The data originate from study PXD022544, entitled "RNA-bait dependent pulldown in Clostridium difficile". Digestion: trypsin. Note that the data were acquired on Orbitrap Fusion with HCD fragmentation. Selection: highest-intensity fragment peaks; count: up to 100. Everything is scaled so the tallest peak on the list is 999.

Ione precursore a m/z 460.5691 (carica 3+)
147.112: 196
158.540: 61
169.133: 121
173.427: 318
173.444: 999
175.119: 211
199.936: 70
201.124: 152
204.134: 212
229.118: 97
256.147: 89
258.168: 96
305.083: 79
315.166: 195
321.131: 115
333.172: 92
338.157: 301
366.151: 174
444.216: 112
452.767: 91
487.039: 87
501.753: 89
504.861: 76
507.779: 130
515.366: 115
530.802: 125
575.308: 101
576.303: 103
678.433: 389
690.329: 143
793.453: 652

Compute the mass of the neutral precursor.
1378.685 Da, found by subtracting 1.00728 from the m/z and multiplying the difference by 3.

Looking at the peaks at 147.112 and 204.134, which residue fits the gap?
Subtraction gives 57.022, which matches the residue mass of glycine (G) (57.021).

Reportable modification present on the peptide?
No, none.

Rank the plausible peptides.
GGNHPVKDLEEGK
Reliability: near certain, 99%
Alternative assignments: -

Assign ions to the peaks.
m/z 147.112: y1
m/z 204.134: y2
m/z 315.166: y3-H2O
m/z 333.172: y3
m/z 338.157: a4
m/z 366.151: b4
m/z 507.779: y9(2+)
m/z 575.308: y5
m/z 576.303: y10(2+)
m/z 690.329: y6

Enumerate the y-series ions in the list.
y1, y2, y3, y5, y6, y9 and y10.